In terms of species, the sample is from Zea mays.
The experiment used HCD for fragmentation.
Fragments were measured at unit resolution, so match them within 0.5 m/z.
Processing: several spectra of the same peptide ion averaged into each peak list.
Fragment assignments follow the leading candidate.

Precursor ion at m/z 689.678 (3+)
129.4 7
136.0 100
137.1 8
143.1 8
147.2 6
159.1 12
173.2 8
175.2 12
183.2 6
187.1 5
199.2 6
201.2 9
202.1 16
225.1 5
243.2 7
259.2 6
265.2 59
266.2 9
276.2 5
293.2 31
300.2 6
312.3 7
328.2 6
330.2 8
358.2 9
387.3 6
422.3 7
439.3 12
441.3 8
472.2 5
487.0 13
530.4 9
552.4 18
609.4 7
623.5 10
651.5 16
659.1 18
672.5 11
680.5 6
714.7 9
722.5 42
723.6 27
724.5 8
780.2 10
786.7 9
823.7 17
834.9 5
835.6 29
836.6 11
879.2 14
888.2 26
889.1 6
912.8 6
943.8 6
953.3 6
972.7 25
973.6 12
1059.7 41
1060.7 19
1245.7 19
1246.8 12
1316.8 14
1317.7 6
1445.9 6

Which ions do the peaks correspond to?
ion	m/z
immonium Y	136.0
b(2)++	147.2
immonium W	159.1
y(1)	175.2
y(2)-NH3	259.2
a(2)	265.2
y(2)	276.2
b(2)	293.2
b(3)	422.3
y(3)	439.3
y(8)++	487.0
y(9)++	530.4
y(4)	552.4
y(10)++	623.5
y(5)	651.5
y(11)++	659.1
y(12)-H2O++	714.7
y(6)	722.5
y(13)++	780.2
y(14)++	823.7
y(7)	835.6
y(7) iso1	836.6
y(15)-H2O++	879.2
y(15)++	888.2
y(8)	972.7
y(8) iso1	973.6
y(9)	1059.7
y(9) iso1	1060.7
y(10)	1245.7
y(10) iso1	1246.8
y(11)	1316.8
y(11) iso1	1317.7
y(12)	1445.9

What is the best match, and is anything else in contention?
YEESLEAWSHLAVIYTR
Est. probability: 99%